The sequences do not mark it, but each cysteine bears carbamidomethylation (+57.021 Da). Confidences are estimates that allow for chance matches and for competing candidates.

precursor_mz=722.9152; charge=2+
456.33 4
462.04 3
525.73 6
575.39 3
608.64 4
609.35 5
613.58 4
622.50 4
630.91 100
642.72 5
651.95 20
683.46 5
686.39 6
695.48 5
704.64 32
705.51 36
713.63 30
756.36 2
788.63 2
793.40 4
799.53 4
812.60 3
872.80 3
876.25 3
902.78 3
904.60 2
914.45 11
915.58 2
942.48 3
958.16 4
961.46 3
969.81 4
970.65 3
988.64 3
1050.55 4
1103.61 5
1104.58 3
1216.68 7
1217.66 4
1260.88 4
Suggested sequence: AIPLK[Label:13C(6)15N(2)]DLTNTNAR[Label:13C(6)15N(4)]
Certainty: likely, 70%
Lower-ranked matches: anything else [unlikely, 30%]
Ion assignments: y11 2+ or b12 2+ 630.91, y6 686.39, prec-H2O 2+ 713.63, y7 799.53, y8 914.45, y8 iso1 915.58, y9 1050.55

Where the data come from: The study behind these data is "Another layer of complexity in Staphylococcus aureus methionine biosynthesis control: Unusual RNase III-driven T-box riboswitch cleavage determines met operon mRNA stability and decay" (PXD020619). Sample from Staphylococcus aureus subsp. aureus str. Newman. Cleaved with trypsin. Fragment tolerance: 0.5 m/z.